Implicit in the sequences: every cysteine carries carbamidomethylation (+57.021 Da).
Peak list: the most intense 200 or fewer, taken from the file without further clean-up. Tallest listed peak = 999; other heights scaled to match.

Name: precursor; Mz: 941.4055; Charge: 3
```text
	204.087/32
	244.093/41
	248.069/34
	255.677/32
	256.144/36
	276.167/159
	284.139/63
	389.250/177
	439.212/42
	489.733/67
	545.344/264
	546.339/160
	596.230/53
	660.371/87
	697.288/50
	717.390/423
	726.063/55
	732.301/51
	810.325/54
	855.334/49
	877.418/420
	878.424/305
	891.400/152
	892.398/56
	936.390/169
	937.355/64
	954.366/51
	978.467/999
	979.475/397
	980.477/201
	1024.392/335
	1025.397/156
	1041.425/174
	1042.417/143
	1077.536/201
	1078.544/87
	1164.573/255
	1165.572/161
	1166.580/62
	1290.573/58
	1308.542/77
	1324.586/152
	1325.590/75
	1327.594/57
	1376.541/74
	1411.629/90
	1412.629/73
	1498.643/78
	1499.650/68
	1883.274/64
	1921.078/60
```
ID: QDGGWSHWSPWSSCSVTCGDGVITR (very high, 99%)
Mods: only the fixed ones
Calculated mass: 2821.1973 Da
Bond coverage: 13 of 24
Source protein: Thrombospondin-1 (THBS1, P07996)
Location: 434-458
Taxon: Homo sapiens
Identified fragments: 244.093 (b2+); 248.069 (internal SC); 256.144 (internal PW-CO); 276.167 (y2+); 284.139 (internal PW); 389.250 (y3+); 439.212 (y8++); 489.733 (y9++); 545.344 (y5+); 660.371 (y6+); 697.288 (b12-H2O++); 717.390 (y7+); 877.418 (y8+); 878.424 (y8+ isotope); 891.400 (y16++); 937.355 (b8-NH3+); 978.467 (y9+); 979.475 (y9+ isotope); 980.477 (y9+ 2nd isotope); 1024.392 (b9-NH3+); 1025.397 (b9-NH3+ isotope); 1041.425 (b9+); 1077.536 (y10+); 1078.544 (y10+ isotope); 1164.573 (y11+); 1165.572 (y11+ isotope); 1166.580 (y11+ 2nd isotope); 1324.586 (y12+); 1325.590 (y12+ isotope); 1411.629 (y13+); 1412.629 (y13+ isotope)

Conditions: Source organism: Homo sapiens. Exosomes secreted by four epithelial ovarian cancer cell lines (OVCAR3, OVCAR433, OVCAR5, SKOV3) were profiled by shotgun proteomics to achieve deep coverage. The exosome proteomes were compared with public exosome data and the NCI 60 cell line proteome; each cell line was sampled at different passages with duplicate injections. Recorded for this sample: strain: OVCAR433; material: exosomes from cell culture; health: epithelial ovarian cancer; method: Q Exactive LC-MS/MS. Cleaved with trypsin. The technique used to fragment the peptides was HCD.